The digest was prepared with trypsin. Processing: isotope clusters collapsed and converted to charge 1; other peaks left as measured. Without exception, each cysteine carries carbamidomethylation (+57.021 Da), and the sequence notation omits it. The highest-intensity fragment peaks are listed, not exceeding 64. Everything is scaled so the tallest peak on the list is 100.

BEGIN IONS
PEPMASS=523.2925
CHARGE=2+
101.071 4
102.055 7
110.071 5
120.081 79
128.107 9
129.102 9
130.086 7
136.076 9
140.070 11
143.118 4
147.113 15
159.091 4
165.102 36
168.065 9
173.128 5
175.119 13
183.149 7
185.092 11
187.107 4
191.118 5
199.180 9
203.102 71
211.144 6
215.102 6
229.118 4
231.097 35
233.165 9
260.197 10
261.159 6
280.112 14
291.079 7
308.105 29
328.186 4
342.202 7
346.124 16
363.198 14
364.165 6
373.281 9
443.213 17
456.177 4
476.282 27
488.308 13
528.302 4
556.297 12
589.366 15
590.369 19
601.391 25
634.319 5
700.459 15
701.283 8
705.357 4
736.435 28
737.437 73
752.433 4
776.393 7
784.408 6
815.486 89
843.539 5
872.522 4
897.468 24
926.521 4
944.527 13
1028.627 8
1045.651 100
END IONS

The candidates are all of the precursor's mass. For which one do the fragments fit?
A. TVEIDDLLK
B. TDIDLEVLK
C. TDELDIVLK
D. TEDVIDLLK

D fits best.

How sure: confident, 99%
Annotation:
ion	m/z
y1	147.113
y2	260.197
y3	373.281
y4	488.308
y5	601.391
y6	700.459
y7	815.486
y8	944.527
b2	231.097
b3	346.124
y1-H2O	129.102
y1-NH3	130.086
y8-H2O	926.521
a2	203.102
internal DVI	328.186
internal IDL	342.202
internal DVID	443.213
Imm-E	102.055